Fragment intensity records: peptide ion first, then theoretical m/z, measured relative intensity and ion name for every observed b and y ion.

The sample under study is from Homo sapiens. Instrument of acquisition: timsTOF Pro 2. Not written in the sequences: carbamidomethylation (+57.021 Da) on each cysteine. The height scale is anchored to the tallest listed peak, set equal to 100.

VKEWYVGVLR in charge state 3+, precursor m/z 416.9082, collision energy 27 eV
387.271   55 y3
403.216   56 b6^2
444.293   100 y4
543.361   54 y5
706.356   25 b5
706.425   38 y6
862.446   18 b7
892.504   36 y7
1021.547   21 y8

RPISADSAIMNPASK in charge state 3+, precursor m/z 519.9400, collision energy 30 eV
305.182   50 y3
367.245   15 b3
380.705   49 y7^2
399.709   44 b8^2
402.235   13 y4
454.277   29 b4
516.278   41 y5
517.253   29 y10^2
525.314   24 b5
640.341   76 b6
647.318   36 y6
727.373   27 b7
760.402   27 y7
798.410   100 b8
831.439   42 y8
911.495   35 b9
918.471   25 y9
1033.498   33 y10

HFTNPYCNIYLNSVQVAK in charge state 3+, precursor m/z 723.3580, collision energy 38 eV
285.135   44 b2
317.218   26 y3
380.674   38 b6^2
445.277   37 y4
460.690   52 b7^2
500.225   100 b4
517.711   28 b8^2
544.345   30 y5
574.253   47 b9^2
597.278   36 b5
631.377   33 y6
745.420   76 y7
760.341   57 b6
769.348   26 b12^2
858.504   22 y8
920.372   29 b7
1021.568   90 y9
1034.415   58 b8
1134.652   20 y10
1147.499   12 b9
1248.695   22 y11
1310.562   25 b10
1408.725   39 y12

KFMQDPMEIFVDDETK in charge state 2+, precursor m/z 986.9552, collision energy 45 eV
407.211   65 b3
492.230   23 y4
535.270   37 b4
607.257   13 y5
650.297   83 b5
706.325   21 y6
853.394   100 y7
966.478   38 y8
1007.432   65 b8
1095.521   29 y9
1120.517   28 b9
1323.614   16 y11